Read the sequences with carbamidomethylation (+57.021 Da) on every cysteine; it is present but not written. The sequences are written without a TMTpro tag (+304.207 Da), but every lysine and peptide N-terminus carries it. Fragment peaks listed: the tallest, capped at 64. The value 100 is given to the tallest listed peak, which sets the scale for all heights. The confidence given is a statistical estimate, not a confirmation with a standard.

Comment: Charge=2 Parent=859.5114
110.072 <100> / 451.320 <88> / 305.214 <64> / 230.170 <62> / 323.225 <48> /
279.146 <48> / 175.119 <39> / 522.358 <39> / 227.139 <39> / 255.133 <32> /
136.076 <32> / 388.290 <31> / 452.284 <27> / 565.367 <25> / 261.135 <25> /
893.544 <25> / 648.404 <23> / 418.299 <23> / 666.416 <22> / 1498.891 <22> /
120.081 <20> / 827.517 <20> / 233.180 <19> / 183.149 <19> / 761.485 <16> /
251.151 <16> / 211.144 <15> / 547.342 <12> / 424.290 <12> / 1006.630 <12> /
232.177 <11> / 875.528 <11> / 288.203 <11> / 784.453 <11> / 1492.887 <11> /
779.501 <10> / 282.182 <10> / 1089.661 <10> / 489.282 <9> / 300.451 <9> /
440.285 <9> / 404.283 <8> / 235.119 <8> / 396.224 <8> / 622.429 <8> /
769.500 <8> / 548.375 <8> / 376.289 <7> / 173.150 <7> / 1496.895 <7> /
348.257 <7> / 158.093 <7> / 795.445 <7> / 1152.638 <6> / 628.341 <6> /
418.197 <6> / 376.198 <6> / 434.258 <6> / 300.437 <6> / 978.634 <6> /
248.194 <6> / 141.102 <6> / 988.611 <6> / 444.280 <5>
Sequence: FLTINIM(+15.99)NK
Confidence: 99%
Not ruled out: none close
Formula: C66[13C]14H134N14[15N]4O20S
Mass error: -0.6 ppm
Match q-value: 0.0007
Measured neutral mass: 1717.008 Da
Peak identities:
- y1, 451.320
- cleaved tag, 305.214
- b1, 452.284
- b2, 565.367
- b5, 893.544
- b3-H2O, 648.404
- b3, 666.416
- Imm-F, 120.081
- parent-CH4SO++, 827.517
- b4-H2O, 761.485
- a1, 424.290
- b6, 1006.630
- b5-H2O, 875.528
- b4, 779.501
- y7-CH4SO, 1089.661
- a6, 978.634
- b6-H2O, 988.611

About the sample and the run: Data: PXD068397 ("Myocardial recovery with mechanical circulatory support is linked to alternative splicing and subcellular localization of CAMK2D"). The origin of the sample is Homo sapiens. Peptides were produced with trypsin as the protease. The peptides were measured on Q Exactive HF-X. Multiply charged fragments may be listed at their singly charged m/z, since the data were charge-deconvoluted.